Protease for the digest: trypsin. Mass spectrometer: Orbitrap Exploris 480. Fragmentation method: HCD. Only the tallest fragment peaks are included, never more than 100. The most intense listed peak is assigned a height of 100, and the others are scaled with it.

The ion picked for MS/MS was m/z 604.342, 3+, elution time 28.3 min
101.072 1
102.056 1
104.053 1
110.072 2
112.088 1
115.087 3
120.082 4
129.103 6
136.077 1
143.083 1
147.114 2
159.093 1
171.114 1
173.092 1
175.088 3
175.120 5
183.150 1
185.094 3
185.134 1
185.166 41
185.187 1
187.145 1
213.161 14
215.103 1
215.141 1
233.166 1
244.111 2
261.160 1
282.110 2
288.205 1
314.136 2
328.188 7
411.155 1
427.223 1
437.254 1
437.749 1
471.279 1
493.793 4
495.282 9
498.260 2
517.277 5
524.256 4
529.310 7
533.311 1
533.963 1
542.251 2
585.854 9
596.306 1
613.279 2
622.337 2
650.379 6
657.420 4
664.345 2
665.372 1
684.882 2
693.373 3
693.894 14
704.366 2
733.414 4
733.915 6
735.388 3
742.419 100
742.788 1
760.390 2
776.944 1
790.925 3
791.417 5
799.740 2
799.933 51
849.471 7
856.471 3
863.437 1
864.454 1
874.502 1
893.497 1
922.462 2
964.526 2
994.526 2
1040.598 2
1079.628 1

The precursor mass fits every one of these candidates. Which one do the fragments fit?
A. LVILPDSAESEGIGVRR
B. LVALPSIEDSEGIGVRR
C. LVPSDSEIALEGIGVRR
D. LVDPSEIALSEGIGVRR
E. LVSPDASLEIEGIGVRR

The answer is D, LVDPSEIALSEGIGVRR. Ion matches (b and y): 6 for A, 6 for B, 6 for C, 13 for D and 6 for E.

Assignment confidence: very strong, 99%
Assigned peaks: {"102.056": "immonium E", "112.088": "immonium R-NH3", "171.114": "internal GI", "175.120": "y1", "185.094": "internal PS", "185.166": "a2", "213.161": "b2", "215.103": "internal VD", "314.136": "internal PSE", "328.188": "b3", "427.223": "internal PSEI", "437.254": "y8²⁺", "493.793": "y9²⁺", "495.282": "y14³⁺", "498.260": "internal PSEIA", "529.310": "y10²⁺", "585.854": "y11²⁺", "650.379": "y12²⁺", "657.420": "y6", "684.882": "y13-H2O²⁺", "693.894": "y13²⁺", "733.414": "y14-H2O²⁺", "733.915": "y14-NH3²⁺", "742.419": "y14²⁺", "790.925": "y15-H2O²⁺", "791.417": "y15-NH3²⁺", "799.933": "y15²⁺", "849.471": "y16²⁺", "856.471": "y8-NH3", "1040.598": "y10-NH3"}